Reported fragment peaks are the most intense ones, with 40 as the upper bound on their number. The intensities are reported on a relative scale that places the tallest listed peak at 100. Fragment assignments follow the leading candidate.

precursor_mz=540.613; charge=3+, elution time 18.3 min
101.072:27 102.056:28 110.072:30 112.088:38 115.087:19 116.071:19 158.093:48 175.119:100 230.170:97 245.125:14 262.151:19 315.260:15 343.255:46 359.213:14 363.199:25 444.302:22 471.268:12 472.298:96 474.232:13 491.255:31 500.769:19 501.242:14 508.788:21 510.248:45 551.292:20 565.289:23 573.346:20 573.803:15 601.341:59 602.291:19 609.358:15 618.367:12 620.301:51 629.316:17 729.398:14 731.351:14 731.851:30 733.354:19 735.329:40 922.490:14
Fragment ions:
ion	m/z
y1	175.12
y2	262.15
y3	363.20
y4	491.26
y5	620.30
y6	735.33
y8²⁺	510.25
b1	343.26
b2	472.30
b3	601.34
b4	729.40
b6²⁺	500.77
b7²⁺	565.29
b8²⁺	629.32
y1-NH3	158.09
y2-NH3	245.13
y4-NH3	474.23
y5-H2O	602.29
y8-H2O²⁺	501.24
a1	315.26
a2	444.30
a3	573.35
immonium Q	101.07
immonium E	102.06
immonium R-NH3	112.09
intact tag	230.17
Candidate sequences:
  [TMT6plex]-LEEQRDEQTSR, probability 0.99
Formula: C62[13C]4H111N20[15N]O26 | Calculated monoisotopic mass: 1618.8114 Da | Matched intensity: 79% | Cleavages seen: 10 of 10 | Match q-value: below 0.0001 | Protein match: Unconventional myosin-XVIIIa (Myo18a, Q9JMH9) | Position in protein: 1176-1186 | Measured neutral mass: 1618.817 Da | Residues whose order the peaks leave open: none

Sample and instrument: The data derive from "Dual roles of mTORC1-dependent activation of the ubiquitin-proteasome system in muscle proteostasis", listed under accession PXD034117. Source organism: Mus musculus. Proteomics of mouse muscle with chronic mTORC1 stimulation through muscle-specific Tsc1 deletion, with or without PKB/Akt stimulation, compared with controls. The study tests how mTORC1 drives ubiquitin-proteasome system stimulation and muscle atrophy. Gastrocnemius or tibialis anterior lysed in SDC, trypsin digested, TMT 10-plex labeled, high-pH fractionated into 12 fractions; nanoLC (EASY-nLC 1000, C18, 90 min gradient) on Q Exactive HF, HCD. Sample conditions: material: skeletal muscle. The proteins were cleaved with trypsin. What were the spectra measured on? Q Exactive HF.